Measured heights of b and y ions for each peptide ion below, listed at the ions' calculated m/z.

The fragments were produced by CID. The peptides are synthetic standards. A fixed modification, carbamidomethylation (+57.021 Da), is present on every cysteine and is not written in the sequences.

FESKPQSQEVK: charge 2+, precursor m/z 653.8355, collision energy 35
246.181   6 "y2" / 277.118   4 "b2" / 364.150   6 "b3" / 408.217   7 "y7++" / 472.264   2 "y8++"
492.245   2 "b4" / 515.780   45 "y9++" / 531.249   1 "b9++" / 580.301   14 "y10++" / 589.298   18 "b5"
590.314   10 "y5" / 717.357   2 "b6" / 718.373   4 "y6" / 815.426   100 "y7" / 932.447   1 "b8"
943.521   2 "y8" / 1030.553   13 "y9" / 1061.490   14 "b9" / 1159.595   4 "y10" / 1160.558   10 "b10"

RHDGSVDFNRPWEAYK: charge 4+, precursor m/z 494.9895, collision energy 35
205.101   4 "b3++" / 233.611   6 "b4++" / 277.128   8 "b5++" / 294.167   7 "b2" / 326.662   3 "b6++"
381.213   3 "y3" / 384.175   14 "b7++" / 395.523   1 "b10+++" / 404.205   3 "y9+++" / 409.194   3 "b3"
442.547   3 "y10+++" / 457.709   2 "b8++" / 466.216   4 "b4" / 475.248   7 "y7++" / 523.588   1 "y13+++"
532.270   16 "y8++" / 553.248   12 "b5" / 556.594   2 "b14+++" / 605.804   37 "y9++" / 652.316   3 "b6"
663.317   100 "y10++" / 712.852   16 "y11++" / 734.347   1 "b12++" / 756.367   7 "y12++" / 767.343   2 "b7"
784.878   8 "y13++" / 793.388   2 "y6" / 798.869   1 "b13++" / 834.387   7 "b14++" / 842.392   2 "y14++"

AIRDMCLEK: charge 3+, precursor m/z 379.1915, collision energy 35
147.113   6 "y1" / 185.128   10 "b2" / 195.123   2 "y3++" / 228.632   4 "b4++" / 275.139   8 "y4++"
276.155   6 "y2" / 294.152   9 "b5++" / 341.230   12 "b3" / 389.239   21 "y3" / 430.710   4 "b7++"
456.257   9 "b4" / 476.223   100 "y7++" / 495.231   7 "b8++" / 532.765   26 "y8++" / 549.270   19 "y4"
587.297   5 "b5" / 680.311   2 "y5" / 747.328   3 "b6"

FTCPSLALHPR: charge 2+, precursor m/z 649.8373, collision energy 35
249.123   2 "b2" / 272.172   19 "y2" / 397.238   4 "y7++" / 409.154   28 "b3" / 445.764   4 "y8++"
506.207   1 "b4" / 522.315   12 "y4" / 525.779   83 "y9++" / 576.303   8 "y10++" / 593.352   22 "y5"
706.436   8 "y6" / 777.360   7 "b7" / 793.468   5 "y7" / 890.444   100 "b8" / 1027.503   23 "b9"
1050.551   10 "y9" / 1124.556   1 "b10"